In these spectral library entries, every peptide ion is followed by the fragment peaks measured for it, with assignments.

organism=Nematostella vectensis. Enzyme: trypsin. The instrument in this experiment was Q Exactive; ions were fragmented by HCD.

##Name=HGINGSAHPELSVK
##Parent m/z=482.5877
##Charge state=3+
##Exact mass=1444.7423
110.0716[100.0] [imm. H] 129.1024[32.0] [y1-H2O] 672.3907[31.7] [y6] 130.0865[22.3] [y1-NH3] 147.1127[21.4] [y1] 637.3046[18.8] [b7] 591.7849[18.3] [b12-H2O++] 102.0554[14.7] [imm. E] 195.0881[14.0] [b2] 500.7302[13.2] [b10++]
338.1819[11.6] 650.2760[11.0] 774.3590[10.6] [b8] 387.6846[10.5] [b8++] 400.2307[10.2] 600.7894[10.1] [b12++] 373.6869[9.5] 557.2698[9.3] [b11++] 619.2949[9.3] [b7-H2O] 409.2130[9.1]
519.2408[8.8] 538.2626[8.6] 227.1022[8.1] [int. PE] 225.0975[7.9] 569.7963[7.9] [y11++] 336.6995[7.5] [y6++] 187.1441[6.7] 446.2974[6.2] [y4] 104.0530[6.2] 654.8455[6.0] [y13++]
340.1852[5.7] [int. PEL] 609.3093[5.4] [a7] 143.1180[5.2] 462.2342[5.1] 427.2173[5.0] [int. PELS] 528.2886[4.7] 215.1395[4.7] [y4-NH3++] 577.8083[3.0] 746.3651[2.9] [a8] 390.1971[2.8]
241.0829[2.7] 276.1538[2.6] 110.0638[2.5] 308.1718[2.4] [b3] 796.3421[2.4] 130.0501[2.4] 667.3040[2.4] 940.4783[2.4] 527.2871[2.3] 779.3210[2.3]
548.2606[2.3] [b6-H2O] 138.0656[2.3] 258.1448[2.3] 175.1190[2.2] 720.3649[2.1] 486.7340[2.1] 110.0793[2.0] 812.4188[2.0] 199.1074[1.9] [int. PE-CO] 395.1911[1.9]
479.2314[1.9] [b5] 508.2744[1.9] 409.8849[1.8] 413.1921[1.8]
Confidence: 99%

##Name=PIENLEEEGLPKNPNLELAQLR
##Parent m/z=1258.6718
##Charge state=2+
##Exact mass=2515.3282
1392.7952[100.0] [y12] 1053.6049[40.0] [y9] 1250.1636[21.8] [p-NH3++] 1562.9010[19.3] [y14] 1167.6475[17.5] [y10] 1124.5492[14.6] [b10] 1011.4649[14.1] [b9] 1463.7373[11.5] [b13] 1249.6672[11.0] [p-H2O++] 600.3837[9.9] [y5]
175.1191[9.7] [y1] 1096.5529[9.4] [a10] 696.3555[9.2] [b6] 954.4379[8.7] [b8] 454.2294[8.4] [b4] 1691.9476[8.3] [y15] 1820.9819[8.0] [y16] 567.3135[7.8] [b5] 340.1866[7.5] [b3] 1505.8761[7.3] [y13]
825.3973[7.2] [b7] 1089.0797[6.4] [y19++] 183.1488[6.4] [a2] 487.2989[5.5] [y4] 1822.0090[5.3] 1950.0312[5.3] [y17] 1153.6021[5.3] [y20++] 1241.6610[4.5] 729.4282[4.5] [y6] 539.3215[4.2] [a5]
679.3335[4.2] [b6-NH3] 1446.7153[4.1] [b13-NH3] 416.2612[3.9] [y3] 1240.6594[3.8] 1107.5229[3.8] [b10-NH3] 267.1077[3.5] 550.2875[3.4] [b5-NH3] 1106.5321[3.4] [b10-H2O] 1677.9124[3.3] 1215.6322[3.3]
1375.7710[3.2] [y12-NH3] 770.4581[3.1] 937.4170[3.1] [b8-NH3] 357.1765[3.0] [int. IEN] 288.2022[2.9] [y2] 1295.7360[2.9] [y11] 1143.6945[2.9] 486.2172[2.8] [int. ENLE] 769.4594[2.8] 842.5059[2.8] [y7]
1445.7249[2.7] [b13-H2O] 808.3778[2.7] [b7-NH3] 994.4398[2.7] [b9-NH3] 211.1441[2.7] [b2] 1032.0605[2.7] [y18++] 909.4478[2.6] 508.2494[2.5] 993.4573[2.5] [b9-H2O] 1916.9436[2.5] [b17] 1079.5131[2.5]
522.2921[2.4] 1150.6119[2.4] [y10-NH3] 307.1050[2.4] 908.4418[2.4]
Confidence: 99%

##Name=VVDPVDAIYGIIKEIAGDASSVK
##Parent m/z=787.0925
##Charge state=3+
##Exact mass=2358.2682
171.1492[100.0] [a2] 1023.5621[74.0] [y20++] 925.4976[55.0] [y18++] 1081.0704[53.3] [y21++] 199.1439[44.5] [b2] 172.0716[33.2] 229.0934[33.2] 905.4802[32.1] 378.1411[29.4] 1017.0552[28.6]
1247.6814[26.9] 909.5107[26.6] 314.1729[26.4] [b3] 734.3670[24.9] [y8] 1094.0989[22.9] 682.7080[22.3] [y20+++] 498.2159[21.5] 663.3293[21.4] [y7] 312.1545[21.2] [int. VDP] 1119.6196[20.7]
169.1331[19.9] [int. PV-CO] 775.9229[19.8] [y15++] 212.0666[19.8] 1104.5944[19.6] [y11] 491.2825[19.5] [y5] 976.4904[18.4] [y10] 1387.7740[18.1] [y14] 758.4092[17.7] 1550.8478[17.1] [y15] 383.1912[17.1] [int. PVDA]
1360.7534[17.0] 868.4877[16.9] [b17-H2O++] 1217.6772[16.8] [y12] 975.0330[16.1] [y19++] 611.3049[15.8] 852.4640[14.3] 542.2602[13.6] 909.0136[13.5] 344.1826[12.9] 832.4629[12.7] [y16++]
528.3237[12.4] 867.9870[11.4] [y17++] 847.4493[11.4] [y9] 673.3522[10.6] 167.0814[10.0] 253.2644[9.8] 983.0419[9.5] 944.4667[9.4] 213.0867[6.2] [int. DP] 197.1280[6.1] [int. PV]
496.2801[5.9] 775.3928[5.7] 982.5422[5.5] 1130.5957[5.2] [y22++] 224.1029[5.2] 560.2706[5.2] 184.0716[5.0] 831.3845[4.9] 414.2731[4.9] 281.1254[4.8]
244.1662[4.8] 624.3390[4.7] 457.2667[4.6] 427.1817[4.6] [int. DPVD]
Confidence: 90%

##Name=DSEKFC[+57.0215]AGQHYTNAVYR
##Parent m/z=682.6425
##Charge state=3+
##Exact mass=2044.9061
723.3776[100.0] [y6] 886.4392[85.1] [y7] 794.3615[69.9] [y13++ isotope] 793.8619[61.8] [y13++] 720.3273[42.1] [y12++] 676.9698[35.7] [p-NH3+++] 512.2543[35.7] [y8++] 1072.5300[34.6] 1023.5048[31.1] [y8] 622.3315[27.2] [y5]
240.1342[25.9] 175.1192[25.5] [y1] 640.3112[21.3] [y11++] 580.7426[21.1] [b10++] 857.9073[20.8] [y14++] 292.1659[19.6] 909.4733[19.5] 338.1823[18.9] [y2] 175.0714[18.2] [a2] 566.7433[17.9]
746.4034[16.3] 676.6381[15.6] [p-H2O+++] 785.3493[15.6] [y13-NH3++] 314.0981[14.8] [b3-H2O] 644.6340[13.9] [y16+++ isotope] 572.2786[13.9] [y14+++] 711.8207[13.2] [y12-NH3++] 604.7910[13.2] [y10++] 203.0655[12.3] [b2] 897.5558[12.3]
954.4988[11.6] 455.2286[11.4] 308.1065[11.0] [int. FC[+57.0215]] 589.2601[10.7] [b5-H2O] 301.1283[10.6] [int. HY] 671.2939[10.6] 321.1562[10.3] [y2-NH3] 644.3026[10.1] [y16+++] 609.6199[9.9] 508.2869[9.9] [y4]
648.2774[9.9] 185.0560[9.8] [b2-H2O] 1208.5953[9.3] 567.2671[9.1] 607.2730[9.0] [b5] 784.8553[8.8] [y13-H2O++] 158.0925[8.7] [y1-NH3] 199.0709[8.6] 201.1233[8.5] 600.8169[8.4]
562.2797[7.9] 648.3752[7.7] 273.1343[7.5] [int. HY-CO] 675.3671[7.4] 922.4289[7.2] [y15++] 631.8058[7.1] [y11-NH3++] 332.1086[6.9] [b3] 662.2763[6.8] [b11++] 558.2365[6.8] 275.1398[6.7]
805.3371[6.6] [b14++] 1279.6296[6.6] [y11] 913.4095[6.5] 247.1440[6.4]
Confidence: 99%

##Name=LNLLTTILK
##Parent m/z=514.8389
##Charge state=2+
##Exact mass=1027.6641
86.0969[100.0] [imm. L/I] 228.1342[43.4] [b2] 104.0531[40.3] 615.4186[30.5] 801.5013[28.1] 449.7782[26.9] [y8-NH3++] 502.3346[24.6] 415.1685[21.1] 397.1537[20.2] 284.1394[19.3]
575.3763[19.0] [y5] 340.1317[18.0] 898.5514[13.6] [y8-NH3] 688.4587[12.6] [y6] 129.1022[11.8] [y1-H2O] 159.0913[11.4] 211.1072[11.1] [b2-NH3] 229.1005[10.8] 183.1128[10.7] 256.1442[10.6]
72.0814[10.4] 201.1058[10.2] 200.1393[9.5] [a2] 147.1125[9.4] [y1] 296.1960[9.3] 181.0969[9.1] 802.5174[8.1] 409.2808[8.1] 260.1974[8.0] [y2] 341.2169[7.7] [b3]
175.1192[7.6] 298.1755[7.1] [int. LTT-H2O] 387.1681[6.9] 136.0752[6.4] 120.0807[6.0] 392.7370[6.0] 130.0867[5.5] [y1-NH3] 915.5806[5.4] [y8] 125.0708[5.3] 272.1778[5.2]
358.1406[5.1] 411.2570[4.6] 429.2708[4.5] [int. LLTT] 401.2859[4.5] 486.2477[4.2] 133.0428[3.9] 645.3440[3.7] 316.1870[3.6] [int. LTT] 246.1262[3.5] 199.1803[3.3]
255.1503[3.1] 250.1179[3.1] 373.2802[3.1] [y3] 141.0656[2.9] 393.2458[2.8] 524.3455[2.6] 230.1489[2.6] 74.0607[2.5] [imm. T] 474.3259[2.5] [y4] 97.9366[2.5]
227.1752[2.4] 84.0813[2.4] [imm. K-NH3] 503.2664[1.6] 159.0774[1.5]
Confidence: 99%

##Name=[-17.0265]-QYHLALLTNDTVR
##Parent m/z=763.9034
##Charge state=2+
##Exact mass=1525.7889
136.0758[100.0] [imm. Y] 499.3252[48.4] 1227.6793[39.8] 129.1024[35.8] 614.3438[35.0] 120.0810[32.8] 299.1718[31.8] 283.1451[28.2] 186.0875[28.1] 412.1620[27.3] [b3]
902.5025[25.9] 1002.5583[25.0] [y9] 185.1284[22.7] 1226.6763[22.1] 226.1185[21.9] 110.0716[20.7] [imm. H] 901.4995[19.3] 158.0923[18.4] [y1-NH3] 348.1911[18.1] 1031.5450[16.8]
173.1288[13.4] 596.2805[13.3] [b5] 613.8401[13.2] 157.1340[12.7] 1030.5272[12.5] 525.2475[11.9] [b4] 147.1128[11.9] 931.5192[11.7] [y8] 311.1393[11.6] 1178.6046[10.7]
175.1193[10.3] [y1] 277.1171[10.3] 818.4307[10.0] [y7] 240.1338[9.3] 282.1443[9.0] 218.1498[8.8] 1001.5488[8.4] 705.3530[8.4] [y6] 303.1697[8.1] 233.1284[8.1]
130.0863[7.8] 709.3682[7.6] [b6] 235.1073[7.5] 1177.6050[7.5] 814.4586[6.8] 384.1682[6.5] [a3] 242.1501[6.5] 325.1877[6.4] 727.4294[6.2] 227.1759[6.0]
331.2336[6.0] 115.0865[6.0] 282.1801[5.9] 440.1790[5.8] 815.4790[4.9] 199.1789[4.6] 119.0495[3.7] 353.2187[3.7] 159.0922[3.6] 1124.5795[3.4]
774.4373[3.3] 1094.5552[3.2] 169.0972[3.2] 136.0653[3.2]
Confidence: 99%